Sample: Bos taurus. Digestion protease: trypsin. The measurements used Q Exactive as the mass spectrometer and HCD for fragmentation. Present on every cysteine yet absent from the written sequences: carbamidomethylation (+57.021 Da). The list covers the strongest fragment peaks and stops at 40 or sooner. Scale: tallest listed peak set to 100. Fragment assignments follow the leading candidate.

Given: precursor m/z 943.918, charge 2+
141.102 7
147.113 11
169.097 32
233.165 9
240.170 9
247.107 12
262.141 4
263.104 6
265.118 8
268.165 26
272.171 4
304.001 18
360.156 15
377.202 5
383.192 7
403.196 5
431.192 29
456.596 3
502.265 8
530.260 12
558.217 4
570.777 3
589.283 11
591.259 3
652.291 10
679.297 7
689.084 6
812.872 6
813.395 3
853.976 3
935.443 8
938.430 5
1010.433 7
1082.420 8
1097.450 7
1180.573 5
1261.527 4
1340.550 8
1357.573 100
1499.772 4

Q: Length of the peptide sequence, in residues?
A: It has 16 residues.

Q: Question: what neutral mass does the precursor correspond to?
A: The expression (m/z − 1.00728) × 2 evaluates to 1885.821 Da.

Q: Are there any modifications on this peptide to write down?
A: Modifications to report: none.

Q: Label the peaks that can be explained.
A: int(PA-CO) 141.102; y1+ 147.113; int(PA) 169.097; b2+ 263.104; int(PAV) 268.165; b3+ 360.156; a4+ 403.196; b4+ 431.192; a5+ 502.265; b5+ 530.260; int(PYSGW) 591.259; y5+ 652.291; y11++ 679.297; y14++ 812.872; y8+ 1010.433; y9+ 1097.450; y11-NH3+ 1340.550; y11+ 1357.573

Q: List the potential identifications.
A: DFPAVPYSGWDFNDEK
Match confidence: very high, 98%
Not ruled out: none

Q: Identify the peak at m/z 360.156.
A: Peak m/z 360.156 -> b3+: the first 3 residues (DFP), charge 1+.

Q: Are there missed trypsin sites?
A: No missed cleavages.